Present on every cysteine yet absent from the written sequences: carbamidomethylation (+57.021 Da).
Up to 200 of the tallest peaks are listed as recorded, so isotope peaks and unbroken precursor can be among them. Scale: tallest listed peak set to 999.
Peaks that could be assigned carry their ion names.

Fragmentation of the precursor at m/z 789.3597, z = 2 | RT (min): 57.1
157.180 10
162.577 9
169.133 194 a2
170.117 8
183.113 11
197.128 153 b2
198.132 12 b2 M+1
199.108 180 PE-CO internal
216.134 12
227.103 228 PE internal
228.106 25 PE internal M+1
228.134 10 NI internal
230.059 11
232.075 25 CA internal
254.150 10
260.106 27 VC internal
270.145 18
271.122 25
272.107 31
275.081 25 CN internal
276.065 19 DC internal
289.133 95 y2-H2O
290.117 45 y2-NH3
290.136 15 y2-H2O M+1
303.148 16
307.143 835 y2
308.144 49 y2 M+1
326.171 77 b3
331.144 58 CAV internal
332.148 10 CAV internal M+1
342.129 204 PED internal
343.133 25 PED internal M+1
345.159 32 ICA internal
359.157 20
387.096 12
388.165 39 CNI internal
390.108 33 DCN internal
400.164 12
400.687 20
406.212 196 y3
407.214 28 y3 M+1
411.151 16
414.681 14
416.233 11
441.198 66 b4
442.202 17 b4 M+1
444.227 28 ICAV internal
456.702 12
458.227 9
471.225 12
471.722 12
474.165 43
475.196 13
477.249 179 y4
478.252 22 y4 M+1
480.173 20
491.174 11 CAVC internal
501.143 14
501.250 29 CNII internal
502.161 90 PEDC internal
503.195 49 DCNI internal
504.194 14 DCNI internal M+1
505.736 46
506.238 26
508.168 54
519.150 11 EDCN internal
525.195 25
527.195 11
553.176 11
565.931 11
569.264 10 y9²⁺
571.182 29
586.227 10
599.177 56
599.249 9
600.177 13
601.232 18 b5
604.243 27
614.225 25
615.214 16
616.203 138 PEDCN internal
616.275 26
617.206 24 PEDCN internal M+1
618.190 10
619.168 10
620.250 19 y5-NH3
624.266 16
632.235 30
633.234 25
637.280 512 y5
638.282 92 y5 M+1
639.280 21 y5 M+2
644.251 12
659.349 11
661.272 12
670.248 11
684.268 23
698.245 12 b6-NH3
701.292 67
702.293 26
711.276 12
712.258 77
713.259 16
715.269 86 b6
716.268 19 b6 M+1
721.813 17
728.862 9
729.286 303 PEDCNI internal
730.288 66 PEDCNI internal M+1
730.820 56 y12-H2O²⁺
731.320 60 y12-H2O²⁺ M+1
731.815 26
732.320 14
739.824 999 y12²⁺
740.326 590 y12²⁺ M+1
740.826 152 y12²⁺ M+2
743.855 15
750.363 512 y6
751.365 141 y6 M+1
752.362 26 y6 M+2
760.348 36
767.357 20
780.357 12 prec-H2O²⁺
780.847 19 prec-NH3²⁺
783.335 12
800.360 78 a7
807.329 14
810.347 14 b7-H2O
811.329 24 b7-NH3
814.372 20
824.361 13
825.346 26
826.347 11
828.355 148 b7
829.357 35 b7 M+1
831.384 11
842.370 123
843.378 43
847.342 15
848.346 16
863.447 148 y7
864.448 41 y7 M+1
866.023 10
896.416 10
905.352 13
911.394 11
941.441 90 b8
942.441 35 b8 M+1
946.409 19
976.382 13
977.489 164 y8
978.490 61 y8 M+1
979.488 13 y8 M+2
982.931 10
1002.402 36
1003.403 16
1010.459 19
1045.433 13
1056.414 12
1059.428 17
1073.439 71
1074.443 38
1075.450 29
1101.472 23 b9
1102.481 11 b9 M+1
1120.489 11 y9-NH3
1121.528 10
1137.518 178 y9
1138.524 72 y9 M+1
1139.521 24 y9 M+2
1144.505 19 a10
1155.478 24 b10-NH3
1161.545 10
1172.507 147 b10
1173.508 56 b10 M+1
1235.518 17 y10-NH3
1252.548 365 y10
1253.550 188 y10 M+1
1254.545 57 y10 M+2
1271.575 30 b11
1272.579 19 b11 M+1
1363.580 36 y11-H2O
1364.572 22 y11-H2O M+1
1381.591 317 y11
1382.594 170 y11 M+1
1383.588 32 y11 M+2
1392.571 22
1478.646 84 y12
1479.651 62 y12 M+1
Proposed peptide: VPEDCNIICAVCK
How sure: secure, 99%
Formula: C64H108N18O22S3
Matched intensity: 83%
Cleavages seen: 11 of 12
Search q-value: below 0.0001
Observed mass: 1576.705 Da

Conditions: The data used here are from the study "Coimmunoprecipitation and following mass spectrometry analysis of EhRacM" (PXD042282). The sample was taken from Entamoeba histolytica HM-1:IMSS. Recorded for this sample: strain: HM-1:IMSS; material: trophozoites; genotype: HA-EhRacM overexpression; treatment: DSP crosslinking; medium: BIS medium; extract: anti-HA co-immunoprecipitation eluate. Proteolytic enzyme: trypsin. Spectrometer: Orbitrap Fusion Lumos.